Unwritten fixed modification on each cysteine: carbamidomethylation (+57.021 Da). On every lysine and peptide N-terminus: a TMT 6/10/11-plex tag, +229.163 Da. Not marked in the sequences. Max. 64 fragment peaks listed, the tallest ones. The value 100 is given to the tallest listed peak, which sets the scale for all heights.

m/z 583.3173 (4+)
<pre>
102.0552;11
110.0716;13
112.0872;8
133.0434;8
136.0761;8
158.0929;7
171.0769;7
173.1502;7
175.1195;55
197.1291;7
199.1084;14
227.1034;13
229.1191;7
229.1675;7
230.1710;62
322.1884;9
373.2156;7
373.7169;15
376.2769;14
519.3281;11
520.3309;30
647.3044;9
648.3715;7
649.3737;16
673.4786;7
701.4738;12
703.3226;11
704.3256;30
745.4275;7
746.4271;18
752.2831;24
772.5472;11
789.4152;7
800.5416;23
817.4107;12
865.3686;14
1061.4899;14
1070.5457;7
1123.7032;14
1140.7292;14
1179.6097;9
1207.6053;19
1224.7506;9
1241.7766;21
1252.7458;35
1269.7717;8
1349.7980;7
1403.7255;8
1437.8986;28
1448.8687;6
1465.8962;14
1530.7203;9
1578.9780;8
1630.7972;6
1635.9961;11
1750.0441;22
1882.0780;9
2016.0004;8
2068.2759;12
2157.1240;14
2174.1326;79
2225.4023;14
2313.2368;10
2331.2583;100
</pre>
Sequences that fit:
1. NKVPSREPVIGNCMDR	0.99
Precursor error: +0.0 ppm; Matched intensity: 43%; Bond coverage: 9 of 15; Protein: Serine/threonine-protein kinase SIK3 (SIK3, Q9Y2K2); Species: Homo sapiens; Observed mass: 2329.240 Da; Order not fixed by the main ion series: N1-K2, P4-R6, P8-V9, C13-D15
Assignments: 230.17 = cleaved tag, 175.12 = y1, 1252.75 = b7-NH3, 1437.90 = a9, 752.28 = y6, 800.54 = b3, 1750.04 = b12, 1241.78 = a7, 1465.90 = b9, 1140.73 = b6, 1061.49 = y9, 1123.70 = b6-NH3, 865.37 = y7, 701.47 = b2, 102.06 = imm E, 1636.00 = b11, 772.55 = a3, 1530.72 = y13, 1269.77 = b7, 133.04 = imm C(cam), 112.09 = imm R-NH3, 1578.98 = b10, 673.48 = a2, 1349.80 = b8-NH3, 158.09 = y1-NH3, 1448.87 = b9-NH3

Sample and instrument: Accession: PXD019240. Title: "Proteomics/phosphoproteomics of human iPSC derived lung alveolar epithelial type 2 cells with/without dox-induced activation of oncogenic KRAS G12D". Species of origin: Homo sapiens. Experimental condition: strain: iPSC line with NKX2-1 GFP and SFTPC tdTomato reporters; material: iPSC-derived alveolar epithelial type 2 cells; genotype: doxycycline-inducible KRAS G12D in AAVS1; extract: whole proteome; tmt mix: doxycycline vs vehicle. Proteolytic enzyme: trypsin. The peptides were measured on Q Exactive HF-X. These are deconvoluted peaks, so an ion of higher charge, the precursor included, can appear at its 1+ m/z.